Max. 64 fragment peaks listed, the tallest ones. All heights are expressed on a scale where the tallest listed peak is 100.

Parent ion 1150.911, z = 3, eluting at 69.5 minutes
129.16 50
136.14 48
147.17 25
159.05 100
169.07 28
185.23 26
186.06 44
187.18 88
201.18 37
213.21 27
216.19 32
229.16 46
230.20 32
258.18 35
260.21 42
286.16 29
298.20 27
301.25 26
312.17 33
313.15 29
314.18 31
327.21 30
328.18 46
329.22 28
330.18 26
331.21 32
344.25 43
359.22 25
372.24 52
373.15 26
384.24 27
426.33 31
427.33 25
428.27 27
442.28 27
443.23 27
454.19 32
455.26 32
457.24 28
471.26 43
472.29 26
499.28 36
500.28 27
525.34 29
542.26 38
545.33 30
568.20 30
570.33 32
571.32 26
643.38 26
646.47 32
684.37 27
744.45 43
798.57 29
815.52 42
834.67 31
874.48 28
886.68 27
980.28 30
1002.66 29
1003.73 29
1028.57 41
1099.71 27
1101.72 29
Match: SVANSQDIDLVVDAN[+0.9840]AVAYNSSDVKDITADVLK (confidence 0.30) / SVANSQDIDLVVDANAVAYN[+0.9840]SSDVKDITADVLK (confidence 0.25) / SVAN[+0.9840]SQDIDLVVDANAVAYNSSDVKDITADVLK (confidence 0.15) / SVANSQDIDLVVDANAVAYNSSDVKDITADVLK with an M+1 precursor (confidence 0.10) / other (confidence 0.20)
Neutral mass: 3449.711 Da
Annotation (best match):
129.16 50 y1-H2O
136.14 48 imm. Y
147.17 25 y1
159.05 100 unassigned
169.07 28 b2-H2O
185.23 26 unassigned
186.06 44 unassigned
187.18 88 b2
201.18 37 unassigned
213.21 27 unassigned
216.19 32 unassigned
229.16 46 unassigned
230.20 32 unassigned
258.18 35 b3
260.21 42 y2
286.16 29 unassigned
298.20 27 unassigned
301.25 26 unassigned
312.17 33 unassigned
313.15 29 unassigned
314.18 31 unassigned
327.21 30 unassigned
328.18 46 unassigned
329.22 28 unassigned
330.18 26 unassigned
331.21 32 unassigned
344.25 43 unassigned
359.22 25 y3
372.24 52 b4
373.15 26 unassigned
384.24 27 unassigned
426.33 31 unassigned
427.33 25 unassigned
428.27 27 unassigned
442.28 27 b5-NH3
443.23 27 unassigned
454.19 32 unassigned
455.26 32 unassigned
457.24 28 unassigned
471.26 43 unassigned
472.29 26 unassigned
499.28 36 unassigned
500.28 27 unassigned
525.34 29 unassigned
542.26 38 unassigned
545.33 30 y5
568.20 30 unassigned
570.33 32 b6-NH3
571.32 26 unassigned
643.38 26 unassigned
646.47 32 y6
684.37 27 b7-H2O
744.45 43 unassigned
798.57 29 b16-H2O 2+
815.52 42 b8
834.67 31 y15 2+
874.48 28 y8
886.68 27 unassigned
980.28 30 unassigned
1002.66 29 y9
1003.73 29 y19-H2O 2+
1028.57 41 unassigned
1099.71 27 unassigned
1101.72 29 y10

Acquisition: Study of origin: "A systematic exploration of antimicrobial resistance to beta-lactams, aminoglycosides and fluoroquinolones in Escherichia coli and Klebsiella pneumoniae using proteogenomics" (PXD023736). Material from Escherichia coli was analysed. Conditions of this sample: material: cell pellet; medium: Mueller-Hinton II broth; time: overnight culture. The digestion used trypsin. Fragmentation by HCD; spectra measured on Orbitrap Fusion Lumos. Fragment m/z values are accurate only to about 0.5.